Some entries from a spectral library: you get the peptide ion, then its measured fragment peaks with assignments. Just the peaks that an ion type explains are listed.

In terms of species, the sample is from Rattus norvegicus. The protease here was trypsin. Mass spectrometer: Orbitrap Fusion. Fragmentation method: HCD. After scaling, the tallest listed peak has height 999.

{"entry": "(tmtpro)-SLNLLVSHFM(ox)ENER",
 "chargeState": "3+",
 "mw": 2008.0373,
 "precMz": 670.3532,
 "masses": [120.081, 158.093, 175.119, 197.103, 207.088, 225.098, 228.134, 257.139, 285.135, 305.214, 372.166, 392.246, 401.177, 418.204, 437.251, 505.330, 529.236, 547.247, 591.379, 619.373, 630.284, 704.464, 732.457, 777.353, 841.349, 845.542, 914.411, 944.610, 1001.443, 1013.628, 1031.639, 1100.515, 1213.594],
 "heights": [138, 36, 240, 62, 38, 161, 62, 58, 81, 173, 81, 173, 41, 167, 40, 214, 55, 81, 63, 999, 222, 93, 700, 393, 80, 237, 146, 41, 296, 43, 39, 120, 51],
 "label": ["imm(F)", "y(1)-NH3", "y(1)", "internal SH-CO", "internal SH-H2O", "internal SH", "internal LN", "internal HF-CO", "internal HF", "cleaved tag", "internal SHF", "b(1)", "y(3)-NH3", "y(3)", "internal LVSH", "b(2)", "y(4)-H2O", "y(4)", "a(3)", "b(3)", "y(5)-CH4SO", "a(4)", "b(4)", "y(6)-CH4SO", "y(6)", "b(5)", "y(7)-CH4SO", "b(6)", "y(8)-CH4SO", "b(7)-H2O", "b(7)", "y(9)-CH4SO", "y(10)-CH4SO"]}
Probability correct: 0.99

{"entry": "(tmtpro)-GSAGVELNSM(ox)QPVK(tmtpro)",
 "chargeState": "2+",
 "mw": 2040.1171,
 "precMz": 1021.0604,
 "masses": [197.128, 305.214, 334.241, 362.236, 421.273, 449.268, 451.320, 492.309, 502.294, 520.305, 550.389, 577.326, 629.431, 647.441, 648.400, 676.395, 757.490, 758.472, 775.499, 777.443, 805.438, 858.535, 890.528, 918.522, 945.568, 989.066, 1004.568, 1014.552, 1032.564, 1059.611, 1091.603, 1101.589, 1119.596, 1172.696, 1202.633, 1330.691, 1394.689, 1526.812],
 "heights": [23, 175, 33, 172, 83, 242, 970, 87, 36, 204, 72, 385, 27, 999, 210, 393, 87, 175, 56, 69, 579, 66, 37, 245, 89, 62, 29, 21, 226, 62, 38, 60, 121, 29, 87, 128, 33, 24],
 "label": ["internal PV", "cleaved tag", "a(1)", "b(1)", "a(2)", "b(2)", "y(1)", "a(3)", "b(3)-H2O", "b(3)", "y(2)", "b(4)", "y(3)-H2O", "y(3)", "a(5)", "b(5)", "y(4)-H2O", "y(4)-NH3", "y(4)", "a(6)", "b(6)", "y(5)-CH4SO", "a(7)", "b(7)", "y(6)-CH4SO", "p-CH4SO++", "a(8)", "b(8)-H2O", "b(8)", "y(7)-CH4SO", "a(9)", "b(9)-H2O", "b(9)", "y(8)-CH4SO", "b(10)-CH4SO", "b(11)-CH4SO", "b(11)", "b(13)-CH4SO"]}
Probability correct: 0.90